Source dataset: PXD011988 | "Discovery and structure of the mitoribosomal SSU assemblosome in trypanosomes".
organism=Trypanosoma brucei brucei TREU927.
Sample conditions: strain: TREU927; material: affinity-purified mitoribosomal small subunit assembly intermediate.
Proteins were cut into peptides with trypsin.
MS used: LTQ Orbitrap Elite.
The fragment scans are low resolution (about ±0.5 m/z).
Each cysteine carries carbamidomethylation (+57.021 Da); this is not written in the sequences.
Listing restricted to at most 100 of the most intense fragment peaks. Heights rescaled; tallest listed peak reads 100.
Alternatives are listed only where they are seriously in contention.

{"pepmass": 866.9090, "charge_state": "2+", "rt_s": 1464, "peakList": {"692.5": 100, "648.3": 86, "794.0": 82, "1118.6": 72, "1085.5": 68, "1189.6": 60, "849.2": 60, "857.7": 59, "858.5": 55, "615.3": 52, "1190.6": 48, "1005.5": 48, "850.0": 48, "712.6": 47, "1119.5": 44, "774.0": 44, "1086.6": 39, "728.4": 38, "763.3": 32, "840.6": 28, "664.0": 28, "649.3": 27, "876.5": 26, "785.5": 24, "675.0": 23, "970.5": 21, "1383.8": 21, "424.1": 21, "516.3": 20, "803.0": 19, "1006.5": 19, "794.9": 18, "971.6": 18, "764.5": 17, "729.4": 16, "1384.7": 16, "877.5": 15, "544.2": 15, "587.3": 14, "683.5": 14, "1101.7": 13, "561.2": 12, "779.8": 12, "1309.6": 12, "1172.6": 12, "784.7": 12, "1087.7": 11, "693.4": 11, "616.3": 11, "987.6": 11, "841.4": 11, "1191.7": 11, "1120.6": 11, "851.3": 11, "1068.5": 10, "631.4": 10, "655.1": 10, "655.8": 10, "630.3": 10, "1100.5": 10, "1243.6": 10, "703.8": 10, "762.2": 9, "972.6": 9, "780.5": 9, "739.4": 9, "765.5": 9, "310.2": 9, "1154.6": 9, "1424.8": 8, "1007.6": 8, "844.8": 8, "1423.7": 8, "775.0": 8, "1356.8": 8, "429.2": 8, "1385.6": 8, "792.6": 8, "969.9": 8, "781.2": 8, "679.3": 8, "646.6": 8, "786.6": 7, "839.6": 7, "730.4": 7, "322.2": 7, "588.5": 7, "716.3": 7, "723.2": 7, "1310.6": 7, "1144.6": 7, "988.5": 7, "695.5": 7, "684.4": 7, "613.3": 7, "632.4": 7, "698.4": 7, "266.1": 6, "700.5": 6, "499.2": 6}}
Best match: WYGHALELDSHNYK
Assignment confidence: very strong
Next best: n/a
Modified residues: none
Matched intensity: 63%
Backbone bonds with an ion: 13 of 13
Species: Trypanosoma brucei
Observed mass: 1731.803 Da
Order taken from the database: none
Identified fragments:
m/z 692.5: y12++
m/z 648.3: y5+
m/z 794.0: b13++
m/z 1118.6: y9+
m/z 1085.5: b9+
m/z 1189.6: y10+
m/z 857.7: precursor-H2O++
m/z 615.3: b5+
m/z 1190.6: y10+ isotope
m/z 1005.5: y8+
m/z 712.6: b12++
m/z 1119.5: y9+ isotope
m/z 774.0: y13++
m/z 1086.6: b9+ isotope
m/z 728.4: b6+
m/z 763.3: y6+
m/z 664.0: y11++
m/z 649.3: y5+ isotope
m/z 876.5: y7+
m/z 970.5: b8+
m/z 1383.8: y12+
m/z 424.1: y3+
m/z 516.3: a4+
m/z 1006.5: y8+ isotope
m/z 764.5: y6+ isotope
m/z 729.4: b6+ isotope
m/z 1384.7: y12+ isotope
m/z 877.5: y7+ isotope
m/z 544.2: b4+
m/z 561.2: y4+
m/z 1309.6: b11+
m/z 1172.6: b10+ or y10-NH3+
m/z 616.3: b5+ isotope
m/z 630.3: y5-H2O+
m/z 310.2: y2+
m/z 1424.8: b12+ isotope
m/z 1423.7: b12+
m/z 322.2: a2+
m/z 1310.6: b11+ isotope
m/z 1144.6: a10+